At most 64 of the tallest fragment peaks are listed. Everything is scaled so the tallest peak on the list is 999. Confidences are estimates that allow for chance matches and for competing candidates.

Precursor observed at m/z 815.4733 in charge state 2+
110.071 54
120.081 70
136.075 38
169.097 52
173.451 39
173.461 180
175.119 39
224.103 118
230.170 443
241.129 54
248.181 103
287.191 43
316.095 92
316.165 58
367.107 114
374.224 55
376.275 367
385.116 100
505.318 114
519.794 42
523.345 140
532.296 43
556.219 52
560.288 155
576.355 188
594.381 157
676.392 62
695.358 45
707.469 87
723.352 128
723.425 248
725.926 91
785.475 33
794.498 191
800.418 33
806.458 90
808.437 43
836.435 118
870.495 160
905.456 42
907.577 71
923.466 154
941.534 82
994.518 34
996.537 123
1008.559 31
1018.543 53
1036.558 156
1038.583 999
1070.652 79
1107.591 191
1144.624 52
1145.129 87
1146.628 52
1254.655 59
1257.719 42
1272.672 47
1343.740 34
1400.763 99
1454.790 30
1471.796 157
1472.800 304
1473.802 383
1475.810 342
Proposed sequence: [TMT6plex]-GSGEYLSLAFK[TMT6plex]
Reliability: good, 90%
Competing matches: nothing close
Mods: a TMT 6/10/11-plex tag on the N-terminus and a TMT 6/10/11-plex tag on K11; Elemental formula: C70[13C]8H122N14[15N]2O21; Calculated monoisotopic mass: 1628.9180 Da; Mass error: +8.6 ppm; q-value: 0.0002; Protein: Schlafen-like protein 1 (SLFNL1, Q499Z3); Protein positions: 230-240; Neutral mass: 1628.932 Da; Residues the ladder does not order: G3-E4
Peak identities: y1 = 376.275, y2 = 523.345, y3 = 594.381, y4 = 707.469, y5 = 794.498, y6 = 907.577, y7 = 1070.652, y10 = 1343.740, b1 = 287.191, b2 = 374.224, b4 = 560.288, b5 = 723.352, b6 = 836.435, b7 = 923.466, b8 = 1036.558, b9 = 1107.591, b10 = 1254.655, b7-H2O = 905.456, b8-H2O = 1018.543, a4 = 532.296, a5 = 695.358, a6 = 808.437, a8 = 1008.559, precursor-H2O++ = 806.458, imm. F = 120.081, imm. Y = 136.075, whole tag = 230.170

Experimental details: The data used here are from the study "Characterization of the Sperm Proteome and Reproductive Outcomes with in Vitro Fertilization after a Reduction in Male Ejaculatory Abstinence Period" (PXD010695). Sample origin: Homo sapiens. Conditions of this sample: material: sperm from semen; clinical group: normal. The digesting enzyme was trypsin. Fragmentation was carried out by HCD, with Orbitrap Fusion as the instrument.